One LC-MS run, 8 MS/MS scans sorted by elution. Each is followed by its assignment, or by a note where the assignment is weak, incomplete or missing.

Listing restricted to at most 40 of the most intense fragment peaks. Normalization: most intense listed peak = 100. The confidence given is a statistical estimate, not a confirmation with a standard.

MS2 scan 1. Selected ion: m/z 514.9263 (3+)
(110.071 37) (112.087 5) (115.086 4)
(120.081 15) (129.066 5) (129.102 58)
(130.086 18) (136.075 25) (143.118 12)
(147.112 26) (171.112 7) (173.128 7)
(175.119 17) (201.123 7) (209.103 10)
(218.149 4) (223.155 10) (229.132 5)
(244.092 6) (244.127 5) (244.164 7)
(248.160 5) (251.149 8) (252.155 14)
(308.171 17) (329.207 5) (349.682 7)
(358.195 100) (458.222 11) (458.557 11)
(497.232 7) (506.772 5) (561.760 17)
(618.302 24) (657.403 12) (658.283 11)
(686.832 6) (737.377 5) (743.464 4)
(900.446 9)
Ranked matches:
#1 VAHIEYDPN[Deamidated]RTAR - 98%
Annotation: y(1) (175.12), y(4)++ (252.16), y(6)++ (358.20), y(9)++ (561.76), y(10)++ (618.30), y(11)++ (686.83), y(11)+++ (458.22), b(2) (171.11), b(3) (308.17), y(2)-NH3 (229.13), y(6)-NH3++ (349.68), a(2) (143.12), internal AH (209.10), internal HI-CO (223.16), internal HI (251.15), imm(H) (110.07), imm(R-NH3) (112.09), imm(Y) (136.08), y(11)+++ 13C (458.56)

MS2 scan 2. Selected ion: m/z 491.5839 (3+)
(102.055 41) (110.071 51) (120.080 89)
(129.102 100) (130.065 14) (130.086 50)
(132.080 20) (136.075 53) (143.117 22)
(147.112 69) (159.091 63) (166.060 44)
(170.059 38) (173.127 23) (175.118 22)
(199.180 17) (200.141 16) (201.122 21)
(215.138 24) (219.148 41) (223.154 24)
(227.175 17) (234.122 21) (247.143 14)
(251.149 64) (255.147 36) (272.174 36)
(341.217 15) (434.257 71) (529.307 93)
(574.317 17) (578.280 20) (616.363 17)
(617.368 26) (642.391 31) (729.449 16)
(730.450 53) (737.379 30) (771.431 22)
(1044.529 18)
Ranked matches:
#1 WLQ[Deamidated]GSQ[Deamidated]ELPREK - 80%
Annotation: y(1) (147.11), y(4) (529.31), y(5) (642.39), y(6) (771.43), y(9) (1044.53), y(1)-H2O (129.10), y(1)-NH3 (130.09), y(10)-H2O++ (578.28), a(2) (272.17), imm(E) (102.06), imm(W) (159.09)

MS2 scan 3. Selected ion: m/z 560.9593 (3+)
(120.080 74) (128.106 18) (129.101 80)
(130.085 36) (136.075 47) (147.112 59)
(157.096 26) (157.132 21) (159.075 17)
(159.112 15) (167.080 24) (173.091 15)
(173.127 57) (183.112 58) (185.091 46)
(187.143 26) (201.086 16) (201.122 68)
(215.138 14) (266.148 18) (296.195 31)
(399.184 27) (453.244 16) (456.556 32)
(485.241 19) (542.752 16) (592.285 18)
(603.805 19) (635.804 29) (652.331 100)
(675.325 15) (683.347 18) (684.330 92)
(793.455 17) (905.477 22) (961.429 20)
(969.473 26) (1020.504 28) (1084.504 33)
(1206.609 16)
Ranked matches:
#1 EAIDAETGVFLRTEK picked at isotope +2 - 70%
Annotation: y(1) (147.11), y(6) (793.46), y(12)++ (683.35), b(2) (201.09), y(1)-H2O (129.10), y(1)-NH3 (130.09), a(2) (173.09), imm(F) (120.08)

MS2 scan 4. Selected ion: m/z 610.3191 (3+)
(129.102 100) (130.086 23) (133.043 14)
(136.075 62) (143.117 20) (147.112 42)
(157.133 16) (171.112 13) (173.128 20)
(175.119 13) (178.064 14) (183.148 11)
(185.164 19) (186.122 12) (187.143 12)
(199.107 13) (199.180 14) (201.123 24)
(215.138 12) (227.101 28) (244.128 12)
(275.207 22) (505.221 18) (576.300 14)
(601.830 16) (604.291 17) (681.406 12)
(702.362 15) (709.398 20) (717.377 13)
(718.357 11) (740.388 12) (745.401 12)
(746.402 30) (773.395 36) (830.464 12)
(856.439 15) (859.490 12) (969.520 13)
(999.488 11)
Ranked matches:
#1 RM[Oxidation]IDLGAPEIIVN[Deamidated]NEK - 50%
#2 RM[Oxidation]IDLGAPEIIVNN[Deamidated]EK - 35%
The peaks do not settle the modification site.
Annotation for the leading candidate: y(1) (147.11), y(4) (505.22), y(5) (604.29), y(6) (717.38), y(7) (830.46), b(6) (702.36), b(7) (773.40), b(9) (999.49), y(1)-H2O (129.10), y(1)-NH3 (130.09), b(7)-CH4SO (709.40), a(7) (745.40)

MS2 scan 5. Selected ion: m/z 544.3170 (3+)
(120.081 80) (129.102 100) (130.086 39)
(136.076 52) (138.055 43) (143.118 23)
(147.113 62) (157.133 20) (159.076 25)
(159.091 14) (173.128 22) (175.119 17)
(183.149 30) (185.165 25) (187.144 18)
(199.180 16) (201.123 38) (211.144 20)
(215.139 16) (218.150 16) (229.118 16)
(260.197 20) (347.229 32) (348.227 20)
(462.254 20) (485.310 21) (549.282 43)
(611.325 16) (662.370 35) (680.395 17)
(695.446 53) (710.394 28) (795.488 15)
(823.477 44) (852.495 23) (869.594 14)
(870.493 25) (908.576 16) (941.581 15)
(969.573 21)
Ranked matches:
#1 TGLIRELSVLSDSLK - 99%
Annotation: y(1) (147.11), y(2) (260.20), y(3) (347.23), y(4) (462.25), y(5) (549.28), y(6) (662.37), y(12)++ (680.40), b(2) (159.08), b(8) (870.49), b(9) (969.57), y(1)-H2O (129.10), y(1)-NH3 (130.09), b(8)-H2O (852.50), a(9) (941.58)

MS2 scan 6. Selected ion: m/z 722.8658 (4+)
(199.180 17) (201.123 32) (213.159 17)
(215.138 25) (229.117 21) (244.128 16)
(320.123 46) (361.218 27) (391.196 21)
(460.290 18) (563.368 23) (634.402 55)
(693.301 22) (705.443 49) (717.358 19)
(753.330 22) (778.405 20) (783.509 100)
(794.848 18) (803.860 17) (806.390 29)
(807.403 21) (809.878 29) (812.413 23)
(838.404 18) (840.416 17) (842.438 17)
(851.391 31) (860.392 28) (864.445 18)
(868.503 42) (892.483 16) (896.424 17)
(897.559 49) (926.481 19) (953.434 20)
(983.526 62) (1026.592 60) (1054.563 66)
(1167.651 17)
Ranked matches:
#1 IPTYHGHPGELTEADTLADYAAFLRK picked at isotope +2 - 90%
Annotation: y(4) (563.37), y(5) (634.40), y(6) (705.44), y(7) (868.50), y(8) (983.53), y(9) (1054.56), y(10) (1167.65), b(7) (806.39), b(15)++ (809.88), b(16)++ (860.39), b(16)-H2O++ (851.39)

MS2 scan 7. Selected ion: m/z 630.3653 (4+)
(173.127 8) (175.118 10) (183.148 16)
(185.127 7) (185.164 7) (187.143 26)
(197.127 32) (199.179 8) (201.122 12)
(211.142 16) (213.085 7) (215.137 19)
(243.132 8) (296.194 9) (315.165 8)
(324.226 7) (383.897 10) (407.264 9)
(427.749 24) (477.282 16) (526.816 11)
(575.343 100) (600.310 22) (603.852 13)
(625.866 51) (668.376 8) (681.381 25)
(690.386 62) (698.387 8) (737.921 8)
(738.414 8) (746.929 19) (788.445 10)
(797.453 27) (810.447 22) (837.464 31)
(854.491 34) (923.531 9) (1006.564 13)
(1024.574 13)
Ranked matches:
#1 ADKWVPLLTIETPVVPAQLRNR picked at isotope +2 - 99%
Annotation: y(1) (175.12), y(7) (854.49), y(7)++ (427.75), y(8)++ (477.28), y(9)++ (526.82), y(10)++ (575.34), y(10)+++ (383.90), y(11)++ (625.87), y(12)++ (690.39), y(13)++ (746.93), y(14)++ (797.45), b(3) (315.17), b(5) (600.31), b(7) (810.45), b(8) (923.53), b(9) (1024.57), y(7)-NH3 (837.46), y(12)-H2O++ (681.38), y(13)-H2O++ (737.92), y(13)-NH3++ (738.41), y(14)-H2O++ (788.45), b(9)-H2O (1006.56), internal PL-CO (183.15), internal LT-CO (187.14), internal VP (197.13), internal PL (211.14), internal LT (215.14), internal IE (243.13), internal PVV (296.19), internal PLL (324.23)

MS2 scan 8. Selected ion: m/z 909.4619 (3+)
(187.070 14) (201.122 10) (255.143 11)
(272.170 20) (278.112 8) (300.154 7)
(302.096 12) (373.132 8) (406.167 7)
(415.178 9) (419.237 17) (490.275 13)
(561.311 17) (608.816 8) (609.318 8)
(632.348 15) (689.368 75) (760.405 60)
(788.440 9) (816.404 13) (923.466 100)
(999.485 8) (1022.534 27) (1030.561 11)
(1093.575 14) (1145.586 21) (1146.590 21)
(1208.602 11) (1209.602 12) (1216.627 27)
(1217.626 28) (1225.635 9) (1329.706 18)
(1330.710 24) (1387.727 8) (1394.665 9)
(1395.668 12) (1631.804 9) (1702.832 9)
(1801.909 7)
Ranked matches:
#1 YNQLLRIEDALGEDAVYAGAAAFPR picked at isotope +3 - 90%
Annotation: y(2) (272.17), y(3) (419.24), y(4) (490.28), y(5) (561.31), y(7) (689.37), y(8) (760.41), y(9) (923.47), y(10) (1022.53), y(11) (1093.58), y(12) (1208.60), y(14) (1394.67), b(2) (278.11), b(3) (406.17), b(6) (788.44), b(8) (1030.56), b(9) (1145.59), b(10) (1216.63), b(10)++ (608.82), b(11) (1329.71), y(2)-NH3 (255.14), internal DA (187.07), internal DAL (300.15), internal GED (302.10), internal GEDA (373.13), internal LGED (415.18), b(10)++ 13C (609.32), b(9) 13C (1146.59), y(12) 13C (1209.60), b(10) 13C (1217.63), b(11) 13C (1330.71), y(14) 13C (1395.67)

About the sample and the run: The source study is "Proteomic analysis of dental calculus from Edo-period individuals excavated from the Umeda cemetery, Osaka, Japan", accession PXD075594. Sample conditions: organism: Homo sapiens; material: dental calculus (archaeological). Proteolysis: trypsin. Spectra were acquired by HCD fragmentation; the instrument was Q Exactive Plus.